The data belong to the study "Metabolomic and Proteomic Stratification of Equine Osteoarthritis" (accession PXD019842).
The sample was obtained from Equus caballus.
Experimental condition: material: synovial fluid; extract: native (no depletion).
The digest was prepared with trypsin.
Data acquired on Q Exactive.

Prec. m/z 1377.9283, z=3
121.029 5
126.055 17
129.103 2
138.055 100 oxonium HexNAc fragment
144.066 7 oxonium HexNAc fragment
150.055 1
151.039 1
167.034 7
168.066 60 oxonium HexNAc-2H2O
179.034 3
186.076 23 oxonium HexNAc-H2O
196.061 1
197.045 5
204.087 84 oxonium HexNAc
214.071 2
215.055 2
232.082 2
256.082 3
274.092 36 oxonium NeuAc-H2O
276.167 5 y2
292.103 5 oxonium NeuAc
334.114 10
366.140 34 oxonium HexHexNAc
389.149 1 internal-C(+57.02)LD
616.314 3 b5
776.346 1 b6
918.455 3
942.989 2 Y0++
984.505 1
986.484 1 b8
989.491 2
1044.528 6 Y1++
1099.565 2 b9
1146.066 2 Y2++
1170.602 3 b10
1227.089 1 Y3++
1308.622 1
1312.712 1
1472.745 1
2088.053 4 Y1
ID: KVC(+57.02)LDC(+57.02)PLLAPLN(+2245.80)DTR with an M+1 precursor, probability 0.90
Modified residues: carbamidomethylation on C3, carbamidomethylation on C6 and an N-glycan of composition HexNAc5Hex4NeuAc2 on N13 | Monoisotopic mass: 4129.7587 Da | Explained intensity: 84% | Organism: Equus caballus | Observed mass: 4130.763 Da (M+1 peak) | Order taken from the database: K1-D5, P7-L8, P11-D14, T15-R16